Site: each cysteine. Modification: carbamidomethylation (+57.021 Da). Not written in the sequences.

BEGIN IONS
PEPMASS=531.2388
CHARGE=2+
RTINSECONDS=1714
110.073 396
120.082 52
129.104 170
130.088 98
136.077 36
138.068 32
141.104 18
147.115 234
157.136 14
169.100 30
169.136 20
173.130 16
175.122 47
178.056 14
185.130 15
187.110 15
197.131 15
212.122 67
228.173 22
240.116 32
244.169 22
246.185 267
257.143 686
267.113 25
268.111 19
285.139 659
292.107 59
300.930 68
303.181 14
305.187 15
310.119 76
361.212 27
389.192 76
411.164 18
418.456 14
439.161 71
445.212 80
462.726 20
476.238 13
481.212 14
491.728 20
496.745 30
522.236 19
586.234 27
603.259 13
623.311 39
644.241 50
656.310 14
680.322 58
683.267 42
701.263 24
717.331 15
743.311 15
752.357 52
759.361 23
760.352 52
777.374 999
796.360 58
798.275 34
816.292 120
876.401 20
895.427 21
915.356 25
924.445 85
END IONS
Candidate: GDHEFN[Deamidated]DVK - very high
Mods: deamidation on N6
Precursor mass error: +15.9 ppm
Backbone bonds with an ion: 7 of 8
Protein match: Proline--tRNA ligase (proS, A0A2X0R1A9)
Species: Brochothrix thermosphacta
Order taken from the database: G1-D2
Fragment ions:
- 147.115: y1
- 246.185: y2
- 361.212: y3
- 476.238: y4
- 623.311: y5
- 752.357: y6
- 445.212: y7(2+)
- 310.119: b3
- 439.161: b4
- 586.234: b5
- 701.263: b6
- 816.292: b7
- 915.356: b8
- 129.104: y1-H2O
- 130.088: y1-NH3
- 228.173: y2-H2O
- 292.107: b3-H2O
- 798.275: b7-H2O
- 522.236: p-H2O(2+)
- 110.073: imm(H)
- 120.082: imm(F)

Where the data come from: Conditions of this sample: material: bacterial cells; medium: meat simulation medium; time: exponential growth phase. The digest was prepared with trypsin. Fragmentation was carried out by HCD, with Q Exactive HF-X as the instrument.